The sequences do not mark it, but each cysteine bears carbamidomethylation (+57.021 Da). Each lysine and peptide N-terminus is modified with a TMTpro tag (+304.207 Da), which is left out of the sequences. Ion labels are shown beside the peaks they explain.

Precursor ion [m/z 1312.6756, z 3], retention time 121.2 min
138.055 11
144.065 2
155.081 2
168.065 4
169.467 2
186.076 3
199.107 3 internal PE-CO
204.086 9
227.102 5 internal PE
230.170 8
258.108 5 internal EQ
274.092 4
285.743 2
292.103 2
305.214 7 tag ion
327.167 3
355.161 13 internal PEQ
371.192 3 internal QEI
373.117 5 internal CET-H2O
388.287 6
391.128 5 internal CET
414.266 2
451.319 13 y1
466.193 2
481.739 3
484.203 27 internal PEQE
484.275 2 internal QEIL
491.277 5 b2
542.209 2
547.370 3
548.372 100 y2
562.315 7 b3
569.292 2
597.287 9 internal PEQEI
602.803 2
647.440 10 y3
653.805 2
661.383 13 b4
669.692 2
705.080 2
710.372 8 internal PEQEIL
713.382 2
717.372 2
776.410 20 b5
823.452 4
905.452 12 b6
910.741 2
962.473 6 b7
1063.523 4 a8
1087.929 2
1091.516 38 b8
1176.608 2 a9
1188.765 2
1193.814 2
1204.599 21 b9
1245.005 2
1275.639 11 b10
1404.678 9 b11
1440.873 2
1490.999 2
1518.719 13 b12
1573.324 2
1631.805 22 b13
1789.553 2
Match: GEAVDEGEIAENLPEQEILIQSVCETMVPK (0.99)
Molecular formula: C157[13C]14H281N37[15N]4O59S2
Calculated monoisotopic mass: 3935.0041 Da
Precursor error: +0.2 ppm
Matched intensity: 79%
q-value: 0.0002
Protein: Cytoplasmic dynein 1 heavy chain 1 (Dync1h1, Q9JHU4)
Protein positions: 2117-2146
Species: Mus musculus
Precursor neutral mass: 3935.005 Da

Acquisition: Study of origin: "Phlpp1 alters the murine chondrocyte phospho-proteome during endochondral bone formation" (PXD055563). Derived from Mus musculus. Sample details: material: chondrocytes; extract: total protein (unenriched); fraction: 04. Enzyme: trypsin. The spectra were recorded on Orbitrap Fusion Lumos.